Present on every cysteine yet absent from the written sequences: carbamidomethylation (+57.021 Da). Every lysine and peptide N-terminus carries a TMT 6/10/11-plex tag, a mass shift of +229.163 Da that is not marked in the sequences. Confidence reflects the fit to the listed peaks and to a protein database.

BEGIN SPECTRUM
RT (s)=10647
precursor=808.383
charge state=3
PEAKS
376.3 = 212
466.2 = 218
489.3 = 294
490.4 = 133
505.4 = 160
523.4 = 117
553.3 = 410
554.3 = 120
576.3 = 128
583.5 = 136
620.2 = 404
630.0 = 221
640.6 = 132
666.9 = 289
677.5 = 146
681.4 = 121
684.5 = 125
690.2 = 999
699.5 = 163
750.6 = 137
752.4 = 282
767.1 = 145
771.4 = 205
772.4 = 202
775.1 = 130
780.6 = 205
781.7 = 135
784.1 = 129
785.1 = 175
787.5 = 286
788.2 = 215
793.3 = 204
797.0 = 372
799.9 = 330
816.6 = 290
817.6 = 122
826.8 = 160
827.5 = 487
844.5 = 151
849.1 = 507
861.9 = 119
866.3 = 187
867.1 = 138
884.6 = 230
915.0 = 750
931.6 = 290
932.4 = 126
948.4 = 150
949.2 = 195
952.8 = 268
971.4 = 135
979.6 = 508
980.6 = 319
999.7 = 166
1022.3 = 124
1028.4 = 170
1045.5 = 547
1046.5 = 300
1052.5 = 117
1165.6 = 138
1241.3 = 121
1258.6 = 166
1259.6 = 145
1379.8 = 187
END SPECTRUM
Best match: LDSLSAYWNVNCSMSYQR (firm)
Modifications: only the fixed ones
Monoisotopic mass: 2422.1249 Da
Explained intensity: 36%
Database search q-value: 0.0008
From protein: Intermembrane lipid transfer protein VPS13C (VPS13C, Q709C8)
Protein positions: 252-269
Species: Homo sapiens
Neutral mass: 2422.127 Da
Ions assigned: [(690.2, "b(10)++"), (1045.5, "y(8)"), (979.6, "b(7) or b(15)++"), (553.3, "y(4)"), (1046.5, "y(8) isotope"), (816.6, "b(6)"), (931.6, "y(7) or y(15)-NH3++"), (630.0, "y(10)++"), (466.2, "y(3)"), (771.4, "y(6)"), (1028.4, "y(8)-NH3"), (1258.6, "y(10)"), (826.8, "b(12)++"), (1259.6, "y(10) isotope"), (1165.6, "b(8)"), (640.6, "b(9)++"), (684.5, "y(5)"), (817.6, "b(6) isotope"), (554.3, "y(4) isotope"), (523.4, "y(8)++")]

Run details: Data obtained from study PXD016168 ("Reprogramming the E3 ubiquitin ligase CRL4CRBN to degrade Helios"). The material is from Homo sapiens. The sample: run type: fraction series; strain: Jurkat; material: cells; health: T-cell acute lymphoblastic leukemia cell line; time: 4 hours; tmt channels: vehicle (DMSO) x3, ALV1 1 µM, ALV2 1 µM; fraction: 15. Enzyme: trypsin. Instrument: Orbitrap Fusion Lumos, CID. The fragment scans are low resolution (about ±0.5 m/z).